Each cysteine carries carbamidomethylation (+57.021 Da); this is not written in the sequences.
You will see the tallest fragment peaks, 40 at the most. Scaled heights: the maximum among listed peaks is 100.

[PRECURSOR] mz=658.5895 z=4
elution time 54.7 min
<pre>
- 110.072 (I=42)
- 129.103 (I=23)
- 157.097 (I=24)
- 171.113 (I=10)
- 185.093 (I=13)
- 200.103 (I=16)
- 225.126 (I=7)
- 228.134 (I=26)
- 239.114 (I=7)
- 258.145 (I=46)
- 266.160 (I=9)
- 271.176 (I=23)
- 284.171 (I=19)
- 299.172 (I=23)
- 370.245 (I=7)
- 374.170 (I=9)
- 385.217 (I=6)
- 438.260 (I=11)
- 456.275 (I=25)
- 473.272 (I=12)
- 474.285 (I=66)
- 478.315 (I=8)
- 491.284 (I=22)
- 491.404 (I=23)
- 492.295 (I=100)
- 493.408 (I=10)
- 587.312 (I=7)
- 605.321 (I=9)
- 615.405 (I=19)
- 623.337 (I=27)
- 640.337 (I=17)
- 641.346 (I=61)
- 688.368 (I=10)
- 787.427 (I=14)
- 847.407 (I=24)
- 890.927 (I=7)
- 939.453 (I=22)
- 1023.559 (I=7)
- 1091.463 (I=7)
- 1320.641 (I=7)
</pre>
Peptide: SGLVAAGVVPSPFEHCHVVTTTTHK 0.90
Modified residues: only the fixed ones; Mass error: +0.5 ppm; Matched intensity: 38%; Bonds covered: 11 of 24; Taxon: Homo sapiens; Observed mass: 2630.329 Da
Ion assignments:
- 110.072: imm H
- 129.103: y_1-H2O
- 200.103: int AAG
- 228.134: int AGV
- 258.145: b_3
- 266.160: y_2-H2O
- 284.171: y_2
- 299.172: int VAAG
- 374.170: int PFE
- 385.217: y_3
- 587.312: y_5
- 688.368: y_6
- 787.427: y_7
- 847.407: y_14++
- 890.927: y_15++
- 939.453: y_16++
- 1023.559: y_9
- 1320.641: y_11

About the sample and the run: Material from Homo sapiens was analysed. Sample details: material: liver tissue; method: LC-MS/MS, Q Exactive HF. Fragmentation | HCD.